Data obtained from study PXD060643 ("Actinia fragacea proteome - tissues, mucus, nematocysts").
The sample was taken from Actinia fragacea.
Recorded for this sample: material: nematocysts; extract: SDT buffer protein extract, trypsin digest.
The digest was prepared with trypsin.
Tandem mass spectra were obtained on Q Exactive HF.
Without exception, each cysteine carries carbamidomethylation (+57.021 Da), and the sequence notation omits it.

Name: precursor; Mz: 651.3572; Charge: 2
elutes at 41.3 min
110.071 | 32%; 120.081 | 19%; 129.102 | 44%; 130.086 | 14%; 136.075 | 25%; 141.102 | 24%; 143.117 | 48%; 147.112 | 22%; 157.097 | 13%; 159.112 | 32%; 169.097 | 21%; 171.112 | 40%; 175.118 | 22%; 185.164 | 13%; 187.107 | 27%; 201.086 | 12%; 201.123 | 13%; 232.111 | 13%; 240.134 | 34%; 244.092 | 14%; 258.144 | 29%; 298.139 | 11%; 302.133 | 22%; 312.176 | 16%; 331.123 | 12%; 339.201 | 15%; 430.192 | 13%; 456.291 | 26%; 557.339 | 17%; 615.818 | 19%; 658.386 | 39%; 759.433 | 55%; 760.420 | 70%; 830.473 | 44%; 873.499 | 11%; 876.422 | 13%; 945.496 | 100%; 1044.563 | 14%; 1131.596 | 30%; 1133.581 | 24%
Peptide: GISVDATTTPLAR
Chance of being right: 0.99
PTMs: none
Molecular formula: C55H96N16O20
Theoretical neutral mass: 1300.6987 Da
Mass error: +0.9 ppm
Intensity explained: 59%
Bond coverage: 9 of 12
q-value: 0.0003
Protein: E3 ubiquitin-protein ligase parkin (LOC116296685, A0A6P8I6F2)
Protein positions: 80-92
Order not shown by the fragments: G1-I2, P10-A12
Identified fragments:
- y9, 945.496
- y7, 759.433
- a2, 143.117
- y8, 830.473
- b2, 171.112
- y6, 658.386
- b3-H2O, 240.134
- int. SV-CO, 159.112
- y11, 1131.596
- b3, 258.144
- int. SV, 187.107
- y4, 456.291
- y1, 175.118
- int. SVD, 302.133
- int. SV-H2O, 169.097
- y5, 557.339
- b4-H2O, 339.201
- y10, 1044.563
- int. IS, 201.123